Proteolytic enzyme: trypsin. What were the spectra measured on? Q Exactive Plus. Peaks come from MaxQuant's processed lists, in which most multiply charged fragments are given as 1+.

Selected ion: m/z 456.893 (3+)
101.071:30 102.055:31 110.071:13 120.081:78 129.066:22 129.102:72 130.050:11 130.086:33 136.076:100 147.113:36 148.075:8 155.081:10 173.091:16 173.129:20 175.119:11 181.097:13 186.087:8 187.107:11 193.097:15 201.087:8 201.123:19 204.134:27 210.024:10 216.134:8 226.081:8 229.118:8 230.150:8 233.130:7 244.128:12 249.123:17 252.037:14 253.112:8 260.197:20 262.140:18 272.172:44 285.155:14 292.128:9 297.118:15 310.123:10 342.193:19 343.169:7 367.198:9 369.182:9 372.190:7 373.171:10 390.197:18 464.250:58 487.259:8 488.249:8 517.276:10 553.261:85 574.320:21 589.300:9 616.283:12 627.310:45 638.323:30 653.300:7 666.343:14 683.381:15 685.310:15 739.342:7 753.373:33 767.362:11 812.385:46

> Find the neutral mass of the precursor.
Neutral mass = 3 × (m/z − 1.00728) = 1367.657 Da.

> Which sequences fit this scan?
1) SKAEAESLYQS[Formyl]K | 0.90

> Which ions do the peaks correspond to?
{"101.071": "imm Q", "102.055": "imm E", "129.102": "y1-H2O+", "130.086": "y1-NH3+", "136.076": "imm Y", "147.113": "y1+", "216.134": "b2+", "244.128": "b5++", "262.140": "y2+", "372.190": "y3-H2O+", "373.171": "y3-NH3+", "390.197": "y3+", "553.261": "y4+", "616.283": "b6+", "666.343": "y5+", "685.310": "b7-H2O+", "753.373": "y6+"}

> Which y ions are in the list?
y1, y2, y3, y4, y5 and y6.

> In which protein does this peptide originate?
Keratin, type II cytoskeletal 1 (KRT1, P04264, Homo sapiens), residues 365 to 376.

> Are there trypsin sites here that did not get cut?
1, namely after K2.